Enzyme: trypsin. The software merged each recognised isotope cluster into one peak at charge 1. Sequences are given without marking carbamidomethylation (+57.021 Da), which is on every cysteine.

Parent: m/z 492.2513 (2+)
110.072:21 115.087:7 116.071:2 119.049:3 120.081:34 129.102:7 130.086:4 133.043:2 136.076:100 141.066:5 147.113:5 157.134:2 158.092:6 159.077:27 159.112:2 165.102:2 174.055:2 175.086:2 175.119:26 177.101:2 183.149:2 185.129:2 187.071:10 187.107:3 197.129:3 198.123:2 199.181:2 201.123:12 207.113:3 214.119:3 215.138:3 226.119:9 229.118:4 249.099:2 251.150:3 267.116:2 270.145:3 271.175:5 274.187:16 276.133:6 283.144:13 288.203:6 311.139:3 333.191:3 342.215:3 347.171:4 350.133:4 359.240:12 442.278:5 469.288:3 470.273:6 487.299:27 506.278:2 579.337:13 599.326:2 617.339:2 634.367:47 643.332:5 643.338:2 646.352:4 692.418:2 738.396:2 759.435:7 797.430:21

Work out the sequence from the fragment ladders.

The precursor m/z of 492.2513 at charge 2+ translates to a neutral mass of 982.488 Da.

From a start of water plus a proton (19.018), the y ions read from the C-terminal end:
y1 175.119: +156.101 = R
y2 288.203: +113.084 = L/I
y3 359.240: +71.037 = A
y4 487.299: +128.059 = Q
y5 634.367: +147.068 = F
y6 797.430: +163.063 = Y
From the last y ion to the whole peptide (MH+): 186.07 = possibly W, or A + D, or E + G (order not shown)

The b-ion series, read from the N-terminus, with a start of 1.007 (one proton):
b ion 187.071: +186.064 = possibly W, or A + D, or E + G (order not shown)
b ion 350.133: +163.062 = Y

These steps get as far as [186.064 Da]YFQALR, leaving the gaps open. Leu and Ile weigh the same, so both are written L.

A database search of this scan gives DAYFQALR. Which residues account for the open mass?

DA accounts for the 186.064 gap (calc. 186.064).
Peptide mass: 982.487 Da (calculated).

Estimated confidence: 99%
Annotation: y1 175.119; y2 288.203; y3 359.240; y4 487.299; y5 634.367; y6 797.430; b2 187.071; b3 350.133; y1-NH3 158.092; y2-NH3 271.175; y3-NH3 342.215; y4-H2O 469.288; y4-NH3 470.273; y5-NH3 617.339; a2 159.077; internal AL-CO 157.134; internal AL 185.129; internal FQ 276.133; internal YF-CO 283.144; internal YF 311.139; internal FQA 347.171; Imm-F 120.081; Imm-Y 136.076